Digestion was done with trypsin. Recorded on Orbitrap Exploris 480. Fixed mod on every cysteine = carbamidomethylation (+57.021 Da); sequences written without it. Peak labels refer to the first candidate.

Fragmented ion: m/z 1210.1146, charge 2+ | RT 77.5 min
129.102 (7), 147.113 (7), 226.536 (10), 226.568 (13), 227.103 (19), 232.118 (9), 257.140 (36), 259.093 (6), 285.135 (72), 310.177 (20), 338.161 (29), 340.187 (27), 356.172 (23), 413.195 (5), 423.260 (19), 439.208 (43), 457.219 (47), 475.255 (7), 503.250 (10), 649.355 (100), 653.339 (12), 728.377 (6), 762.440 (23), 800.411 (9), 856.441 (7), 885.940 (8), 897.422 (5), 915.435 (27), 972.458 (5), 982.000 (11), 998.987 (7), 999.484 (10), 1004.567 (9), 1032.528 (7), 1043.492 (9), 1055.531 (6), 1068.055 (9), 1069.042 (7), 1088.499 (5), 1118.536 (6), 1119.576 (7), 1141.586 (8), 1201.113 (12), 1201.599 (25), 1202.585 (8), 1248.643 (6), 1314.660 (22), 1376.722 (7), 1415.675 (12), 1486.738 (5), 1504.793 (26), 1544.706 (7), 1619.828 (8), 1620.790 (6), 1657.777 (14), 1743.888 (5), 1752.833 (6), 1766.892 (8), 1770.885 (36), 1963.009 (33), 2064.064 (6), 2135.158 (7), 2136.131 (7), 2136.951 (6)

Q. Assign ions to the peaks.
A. 147.113 is y1, 310.177 is y2, 423.260 is y3, 649.355 is y5, 762.440 is y6, 1004.567 is y8, 1248.643 is y10, 1376.722 is y11, 1504.793 is y13, 1619.828 is y14, 1766.892 is y15, 1963.009 is y17, 982.000 is y17²⁺, 2064.064 is y18, 1032.528 is y18²⁺, 1068.055 is y19²⁺, 1141.586 is y20²⁺, 285.135 is b2, 356.172 is b3, 457.219 is b4, 653.339 is b6, 800.411 is b7, 915.435 is b8, 972.458 is b9, 1043.492 is b10, 1415.675 is b13, 1544.706 is b14, 1657.777 is b15, 1770.885 is b16, 885.940 is b16²⁺, 998.987 is b18²⁺, 1055.531 is b19²⁺, 129.102 is y1-H2O, 338.161 is b3-H2O, 439.208 is b4-H2O, 897.422 is b8-H2O, 257.140 is a2, 1201.113 is prec-H2O²⁺, 1201.599 is prec-NH3²⁺, 227.103 is int. PE, 340.187 is int. LPE, 503.250 is int. PELY, 999.484 is b18²⁺+i

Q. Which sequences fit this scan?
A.
#1 HFATPVFDGAKEDEILPELYK	99%